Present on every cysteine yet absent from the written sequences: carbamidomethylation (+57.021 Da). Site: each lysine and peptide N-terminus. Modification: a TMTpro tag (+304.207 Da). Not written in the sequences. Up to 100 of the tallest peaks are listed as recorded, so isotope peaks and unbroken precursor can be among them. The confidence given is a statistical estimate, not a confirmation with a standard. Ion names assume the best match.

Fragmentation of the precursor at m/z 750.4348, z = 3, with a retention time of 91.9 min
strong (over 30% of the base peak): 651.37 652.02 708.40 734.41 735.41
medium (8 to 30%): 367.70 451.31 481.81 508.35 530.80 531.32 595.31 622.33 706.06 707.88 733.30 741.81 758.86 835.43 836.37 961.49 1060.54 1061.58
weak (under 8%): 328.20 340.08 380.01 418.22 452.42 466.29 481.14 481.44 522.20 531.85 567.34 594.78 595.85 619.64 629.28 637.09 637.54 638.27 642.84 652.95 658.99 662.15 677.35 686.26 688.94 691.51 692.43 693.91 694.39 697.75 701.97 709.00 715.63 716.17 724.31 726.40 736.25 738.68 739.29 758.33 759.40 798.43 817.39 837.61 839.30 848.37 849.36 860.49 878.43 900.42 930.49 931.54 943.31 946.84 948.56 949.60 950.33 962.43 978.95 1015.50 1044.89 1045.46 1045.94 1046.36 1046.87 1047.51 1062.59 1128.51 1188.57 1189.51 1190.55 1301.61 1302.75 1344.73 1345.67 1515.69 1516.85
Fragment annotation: y1 +K 451.31, y2 +G 508.35, y4 +PE 734.41, y4 2+ 367.70, y5 +T 835.43, y6 +L 948.56, b3 +STE 622.33, b5 +PE 848.37, b6 +L 961.49, b7 +V 1060.54, b7 2+ 530.80, b8 +Q 1188.57, b9 +L 1301.61, b9 2+ 651.37, b10 2+ +L 708.40, b11 2+ +T 758.86, y6-H2O 930.49, y6-NH3 931.54, y8 2+ or b8 2+ 595.31, y1 M+1 452.42, y4 M+1 735.41, y5 M+1 836.37, y6 M+1 949.60, b6 M+1 962.43, b9 M+1 1302.75
Leading candidate: STEPELVQLLTPEGK, very strong, 99%
Formula: C88[13C]14H171N19[15N]4O32
Cleavages seen: 10 of 14
Precursor neutral mass: 2248.283 Da
Stretches of unproven order: S1-E3, P4-E5, P12-E13

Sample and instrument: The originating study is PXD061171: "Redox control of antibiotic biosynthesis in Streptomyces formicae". The sample was obtained from Streptomyces formicae. Experimental condition: material: whole-cell biomass; medium: SFM agar; time: 5 days growth. Digested with trypsin. These are CID spectra acquired on Orbitrap Eclipse. Fragments were measured at unit resolution, so match them within 0.5 m/z.